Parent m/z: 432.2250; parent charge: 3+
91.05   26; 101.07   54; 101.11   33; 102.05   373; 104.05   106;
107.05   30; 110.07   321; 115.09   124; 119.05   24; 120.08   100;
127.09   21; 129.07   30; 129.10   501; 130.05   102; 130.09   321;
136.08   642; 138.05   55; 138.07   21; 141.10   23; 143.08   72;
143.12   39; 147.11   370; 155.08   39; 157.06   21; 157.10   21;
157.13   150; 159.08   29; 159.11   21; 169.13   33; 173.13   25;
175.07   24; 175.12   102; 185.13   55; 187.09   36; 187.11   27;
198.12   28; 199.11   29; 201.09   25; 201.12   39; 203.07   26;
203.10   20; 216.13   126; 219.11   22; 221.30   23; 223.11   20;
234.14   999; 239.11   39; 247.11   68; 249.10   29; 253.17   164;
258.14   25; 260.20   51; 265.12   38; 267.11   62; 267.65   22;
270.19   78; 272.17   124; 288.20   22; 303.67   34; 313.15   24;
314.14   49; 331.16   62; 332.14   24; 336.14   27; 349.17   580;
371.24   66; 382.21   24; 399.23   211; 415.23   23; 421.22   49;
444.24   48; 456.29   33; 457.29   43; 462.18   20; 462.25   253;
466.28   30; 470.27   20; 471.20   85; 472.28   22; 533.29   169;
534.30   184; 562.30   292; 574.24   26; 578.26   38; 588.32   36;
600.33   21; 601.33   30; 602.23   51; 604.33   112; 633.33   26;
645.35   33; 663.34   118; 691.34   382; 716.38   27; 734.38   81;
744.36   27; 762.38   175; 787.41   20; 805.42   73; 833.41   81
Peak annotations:
- y1 +K, 147.11
- y2 +S, 234.14
- y3 +N[Deamidated], 349.17
- y4 +L, 462.25
- y5 +A, 533.29
- y6 +A, 604.33
- b2 +LR, 270.19
- b3 +E, 399.23
- b4 +Y, 562.30
- b5 +E, 691.34
- b6 +A, 762.38
- b7 +A, 833.41
- y1-H2O, 129.10
- y1-NH3, 130.09
- y2-H2O, 216.13
- y3-H2O, 331.16
- y3-NH3, 332.14
- y4-H2O, 444.24
- y5-H2O(2+), 258.14
- b2-NH3, 253.17
- b2-NH3(2+), 127.09
- b3-NH3, 382.21
- b6-H2O, 744.36
- a3, 371.24
- a4, 534.30
- a5, 663.34
- a6, 734.38
- internal-AA-CO, 115.09
- internal-AA, 143.08
- internal-AL-CO, 157.13
- internal-N[Deamidated]S-CO, 175.07
- internal-AL, 185.13
- internal-EA, 201.09
- internal-N[Deamidated]S, 203.07
- Imm-K, 101.11
- Imm-E, 102.05
- Imm-Y, 136.08
Proposed sequence: LREYEAALN[Deamidated]SK
Posterior probability: 0.99
Close rivals: none
Theoretical neutral mass: 1293.6565 Da | Precursor mass error: -2.6 ppm | Cleavages seen: 9 of 10 | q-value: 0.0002 | Protein: Lamin-B1 (LMNB1, P20700) | Species: Homo sapiens | Observed mass: 1293.653 Da | Order not fixed by the main ion series: L1-R2

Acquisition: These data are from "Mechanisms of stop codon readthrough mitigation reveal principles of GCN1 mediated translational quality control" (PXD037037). The study covers Caenorhabditis elegans and Homo sapiens. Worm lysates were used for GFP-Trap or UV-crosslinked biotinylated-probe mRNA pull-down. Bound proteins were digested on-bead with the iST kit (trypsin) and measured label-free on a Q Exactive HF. Proteolysis was carried out with trypsin. Peptides were fragmented with HCD and the spectra were recorded on Q Exactive HF.